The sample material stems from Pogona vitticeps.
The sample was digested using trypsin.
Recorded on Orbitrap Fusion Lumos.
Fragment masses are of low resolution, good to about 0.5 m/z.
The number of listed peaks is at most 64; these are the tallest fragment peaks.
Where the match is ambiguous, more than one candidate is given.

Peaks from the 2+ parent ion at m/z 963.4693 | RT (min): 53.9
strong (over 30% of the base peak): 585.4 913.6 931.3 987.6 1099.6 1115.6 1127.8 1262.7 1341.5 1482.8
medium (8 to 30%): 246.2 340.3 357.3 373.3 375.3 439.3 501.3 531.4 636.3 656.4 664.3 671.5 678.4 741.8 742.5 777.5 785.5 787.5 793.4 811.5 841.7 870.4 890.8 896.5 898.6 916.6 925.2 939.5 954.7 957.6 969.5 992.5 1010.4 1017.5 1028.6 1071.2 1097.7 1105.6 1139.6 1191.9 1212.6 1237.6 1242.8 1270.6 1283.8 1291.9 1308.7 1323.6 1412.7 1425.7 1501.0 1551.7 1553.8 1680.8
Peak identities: 1341.5 = b13+, 1262.7 = y11+, 585.4 = y5+, 987.6 = y9+, 1115.6 = y10+, 1482.8 = y13+, 1270.6 = b12+, 1680.8 = b16+, 246.2 = y2+, 1139.6 = b11+, 916.6 = y8+, 898.6 = y8-H2O+, 1551.7 = b15+, 1010.4 = b10+, 777.5 = y14++, 954.7 = p-H2O++, 1425.7 = y12+, 664.3 = b7+, 656.4 = y6+, 811.5 = b8+, 787.5 = y7+, 969.5 = y9-H2O+, 375.3 = y3+, 357.3 = y3-H2O+, 939.5 = b9+, 1323.6 = b13-H2O+, 636.3 = a7+, 992.5 = b10-H2O+, 671.5 = b13++, 1097.7 = y10-H2O+, 793.4 = b8-H2O+, 373.3 = b4+, 1553.8 = y14+, 741.8 = y13++, 501.3 = b6+
Ranking:
1. AGDEAGYFKAEMAPIEVK | 0.99
Intensity explained: 60%
Bond coverage: 12 of 17
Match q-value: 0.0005
Protein: 3-ketoacyl-CoA thiolase, mitochondrial (ACAA2, A0A6J0VCB2)
Precursor neutral mass: 1924.924 Da
Order taken from the database: A1-E4, P14-I15, V17-K18